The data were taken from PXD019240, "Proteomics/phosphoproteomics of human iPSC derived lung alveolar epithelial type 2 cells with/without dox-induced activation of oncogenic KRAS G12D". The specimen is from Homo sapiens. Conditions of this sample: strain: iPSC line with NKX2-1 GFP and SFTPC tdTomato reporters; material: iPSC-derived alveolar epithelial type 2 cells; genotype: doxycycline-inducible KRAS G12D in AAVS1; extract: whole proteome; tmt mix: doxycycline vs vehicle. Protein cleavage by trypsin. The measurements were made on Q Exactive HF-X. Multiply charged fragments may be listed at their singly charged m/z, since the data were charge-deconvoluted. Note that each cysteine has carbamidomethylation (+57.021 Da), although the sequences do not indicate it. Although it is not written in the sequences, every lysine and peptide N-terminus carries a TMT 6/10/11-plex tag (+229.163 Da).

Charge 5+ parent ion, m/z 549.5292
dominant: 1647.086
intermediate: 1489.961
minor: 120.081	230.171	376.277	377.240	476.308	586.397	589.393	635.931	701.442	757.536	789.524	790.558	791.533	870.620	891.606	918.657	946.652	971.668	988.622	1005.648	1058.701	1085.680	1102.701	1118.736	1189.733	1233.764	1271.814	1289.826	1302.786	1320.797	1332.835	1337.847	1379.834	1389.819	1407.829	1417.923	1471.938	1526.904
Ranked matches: {"GLKLTFDSSFSPNTGKK": 0.99}
Mods: only the fixed ones | Monoisotopic mass: 2742.6091 Da | Explained intensity: 32% | Bond coverage: 13 of 16 | Source protein: Non-selective voltage-gated ion channel VDAC1 (VDAC1, P21796) | Protein positions: 94-110 | Precursor neutral mass: 2742.610 Da | Residues the ladder does not order: G1-K3, G15-K16
Labelled peaks: Imm-F = 120.081, intact tag = 230.171, y1 = 376.277, b3 = 757.536, y3 = 790.558, b4 = 870.620, y4 = 891.606, b5 = 971.668, y5-NH3 = 988.622, y5 = 1005.648, y6-NH3 = 1085.680, y6 = 1102.701, b6 = 1118.736, y7 = 1189.733, b7 = 1233.764, b8-H2O = 1302.786, b8 = 1320.797, a9 = 1379.834, b9-H2O = 1389.819, b9 = 1407.829